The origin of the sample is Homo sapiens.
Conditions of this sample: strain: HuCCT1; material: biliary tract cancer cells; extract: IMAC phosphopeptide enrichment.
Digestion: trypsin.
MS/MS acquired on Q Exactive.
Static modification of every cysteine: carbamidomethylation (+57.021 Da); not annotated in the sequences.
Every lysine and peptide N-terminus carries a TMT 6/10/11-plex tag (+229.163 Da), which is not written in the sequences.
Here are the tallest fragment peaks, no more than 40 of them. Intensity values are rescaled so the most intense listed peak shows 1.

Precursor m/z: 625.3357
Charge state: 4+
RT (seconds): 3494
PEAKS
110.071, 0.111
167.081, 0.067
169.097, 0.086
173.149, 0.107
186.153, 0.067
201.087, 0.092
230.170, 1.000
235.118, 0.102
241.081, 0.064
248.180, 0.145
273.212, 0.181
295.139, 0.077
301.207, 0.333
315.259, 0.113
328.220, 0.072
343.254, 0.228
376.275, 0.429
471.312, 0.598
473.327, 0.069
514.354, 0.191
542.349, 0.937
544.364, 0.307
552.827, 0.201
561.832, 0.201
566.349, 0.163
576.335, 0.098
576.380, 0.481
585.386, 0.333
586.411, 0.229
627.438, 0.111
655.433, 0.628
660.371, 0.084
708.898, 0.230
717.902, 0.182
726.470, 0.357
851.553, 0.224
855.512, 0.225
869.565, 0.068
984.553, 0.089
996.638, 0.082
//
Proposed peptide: LQALAEEPSQPHTRS[Phospho]PAK
Probability correct: 70%
Also possible: LQALAEEPS[Phospho]QPHTRSPAK 15%; LQALAEEPSQPHT[Phospho]RSPAK 15%
Source protein: Rho guanine nucleotide exchange factor 16 (ARHGEF16, Q5VV41) | Protein positions: 177-194 | Protein's organism: Homo sapiens
Peaks accounted for (first sequence):
| m/z | ion |
|---|---|
| 110.07 | immonium H |
| 169.10 | PA internal |
| 201.09 | AE internal |
| 230.17 | tag ion |
| 235.12 | PH internal |
| 315.26 | a1 |
| 343.25 | b1 |
| 376.28 | y1 |
| 471.31 | b2 |
| 514.35 | a3 |
| 542.35 | b3 |
| 544.36 | y3 |
| 552.83 | y8-H3PO4++ |
| 627.44 | a4 |
| 655.43 | b4 |
| 660.37 | y10-H3PO4++ |
| 708.90 | y11-H3PO4++ |
| 726.47 | b5 |
| 855.51 | b6 |
| 984.55 | b7 |